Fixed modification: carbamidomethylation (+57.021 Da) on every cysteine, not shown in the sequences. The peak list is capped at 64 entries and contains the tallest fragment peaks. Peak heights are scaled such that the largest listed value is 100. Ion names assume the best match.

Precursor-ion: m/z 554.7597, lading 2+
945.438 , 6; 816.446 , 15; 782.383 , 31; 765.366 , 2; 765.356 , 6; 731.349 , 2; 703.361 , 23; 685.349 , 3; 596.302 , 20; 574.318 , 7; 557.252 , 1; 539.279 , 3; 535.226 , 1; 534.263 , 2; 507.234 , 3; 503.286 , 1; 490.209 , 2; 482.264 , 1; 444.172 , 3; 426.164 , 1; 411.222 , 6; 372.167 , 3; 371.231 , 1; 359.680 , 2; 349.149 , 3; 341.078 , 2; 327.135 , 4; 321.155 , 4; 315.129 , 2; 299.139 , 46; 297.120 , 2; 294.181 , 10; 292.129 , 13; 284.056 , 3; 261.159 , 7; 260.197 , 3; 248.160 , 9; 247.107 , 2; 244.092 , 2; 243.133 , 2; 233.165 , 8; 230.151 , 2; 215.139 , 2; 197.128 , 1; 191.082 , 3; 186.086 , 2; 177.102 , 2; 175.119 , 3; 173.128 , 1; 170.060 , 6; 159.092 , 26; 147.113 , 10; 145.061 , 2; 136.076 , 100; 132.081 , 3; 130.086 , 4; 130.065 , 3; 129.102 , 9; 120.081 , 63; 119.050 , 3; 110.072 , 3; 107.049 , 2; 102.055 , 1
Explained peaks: y1 147.113, y2 248.160, y3 411.222, y4 482.264, y5 539.279, y6 596.302, y7 782.383, y8 945.438, b2 327.135, y1-H2O 129.102, y1-NH3 130.086, y2-H2O 230.151, y7-NH3 765.356, a2 299.139, internal-GGA 186.086, internal-GAY 292.129, internal-GGAY 349.149, internal-WGGA 372.167, imm(Y) 136.076, imm(W) 159.092
Likeliest peptide: YYWGGAYTK (prob. 99%)
Modifications: none
Chemical formula: C55H69N11O14
Theoretical neutral mass: 1107.5025 Da
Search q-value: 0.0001
Protein match: Fibrinogen beta chain (fgb, Q6NYE1)
Species: Danio rerio
Observed mass: 1107.505 Da

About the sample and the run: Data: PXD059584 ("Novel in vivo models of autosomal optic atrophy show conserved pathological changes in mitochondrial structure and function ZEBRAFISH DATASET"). This one is from Danio rerio. Experimental condition: material: larval heads. Proteolysis was carried out with trypsin. Instrument for these spectra: Q Exactive. Fragment m/z values are singly charged equivalents where a charge could be assigned, and as recorded otherwise.